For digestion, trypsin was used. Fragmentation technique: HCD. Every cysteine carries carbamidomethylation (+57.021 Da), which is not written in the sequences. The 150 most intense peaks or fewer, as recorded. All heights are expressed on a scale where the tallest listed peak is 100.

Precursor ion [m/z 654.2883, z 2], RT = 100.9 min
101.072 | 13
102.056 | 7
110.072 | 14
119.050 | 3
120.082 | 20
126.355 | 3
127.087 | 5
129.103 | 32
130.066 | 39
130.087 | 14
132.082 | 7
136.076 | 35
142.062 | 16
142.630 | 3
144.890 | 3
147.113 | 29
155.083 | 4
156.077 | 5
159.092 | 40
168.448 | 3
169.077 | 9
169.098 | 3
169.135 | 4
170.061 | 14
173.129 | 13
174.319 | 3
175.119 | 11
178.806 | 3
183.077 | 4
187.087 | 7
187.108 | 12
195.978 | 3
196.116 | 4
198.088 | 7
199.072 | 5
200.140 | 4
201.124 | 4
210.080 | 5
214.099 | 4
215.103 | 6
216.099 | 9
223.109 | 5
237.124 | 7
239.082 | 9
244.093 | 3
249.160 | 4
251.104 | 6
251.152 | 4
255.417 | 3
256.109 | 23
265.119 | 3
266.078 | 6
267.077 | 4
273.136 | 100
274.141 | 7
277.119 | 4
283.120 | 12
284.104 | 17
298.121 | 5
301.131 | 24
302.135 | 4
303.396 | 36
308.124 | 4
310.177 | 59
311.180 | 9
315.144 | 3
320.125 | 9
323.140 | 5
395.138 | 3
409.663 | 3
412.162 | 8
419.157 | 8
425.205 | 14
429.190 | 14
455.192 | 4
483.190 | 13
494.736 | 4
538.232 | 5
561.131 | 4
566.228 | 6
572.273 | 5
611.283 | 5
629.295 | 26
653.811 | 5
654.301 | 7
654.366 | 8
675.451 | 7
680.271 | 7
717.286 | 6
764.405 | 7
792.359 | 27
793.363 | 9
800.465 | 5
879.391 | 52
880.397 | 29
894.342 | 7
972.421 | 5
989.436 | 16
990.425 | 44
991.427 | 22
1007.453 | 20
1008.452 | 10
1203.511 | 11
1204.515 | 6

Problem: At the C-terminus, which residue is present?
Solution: That is lysine (K).

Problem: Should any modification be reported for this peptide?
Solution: No, nothing to report.

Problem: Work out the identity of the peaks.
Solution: 273.136 [a2] | 310.177 [y2] | 879.391 [y7] | 990.425 [y8-NH3] | 159.092 [Imm-W] | 136.076 [Imm-Y] | 129.103 [y1-H2O] | 147.113 [y1] | 880.397 [y7 M+1] | 792.359 [y6] | 629.295 [y5] | 301.131 [b2] | 991.427 [y8-NH3 M+1] | 1007.453 [y8] | 120.082 [Imm-F] | 284.104 [b2-NH3] | 989.436 [y8-H2O] | 425.205 [y3] | 130.087 [y1-NH3] | 429.190 [b3] | 101.072 [Imm-Q] | 483.190 [YGFD internal] | 283.120 [b2-H2O] | 1008.452 [y8 M+1] | 320.125 [GFD internal] | 311.180 [y2 M+1] | 793.363 [y6 M+1] | 216.099 [QS internal] | 412.162 [b3-NH3] | 198.088 [QS-H2O internal] | 274.141 [a2 M+1] | 251.104 [SY internal] | 223.109 [SY-CO internal] | 572.273 [y4] | 611.283 [y5-H2O] | 302.135 [b2 M+1] | 308.124 [SYG internal] | 455.192 [SYGF internal] | 315.144 [WQ internal]

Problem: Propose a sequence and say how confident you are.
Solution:
1) NWQSYGFDYK - 99%

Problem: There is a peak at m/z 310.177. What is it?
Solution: m/z 310.177 is identified as y2, representing the last 2 residues (YK), charge 1+.

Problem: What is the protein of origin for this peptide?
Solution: NADH dehydrogenase [ubiquinone] 1 beta subcomplex subunit 11, mitochondrial (NP15.6, Q9V3L7), residues 57 to 66.

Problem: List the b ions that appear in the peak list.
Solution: b2 and b3.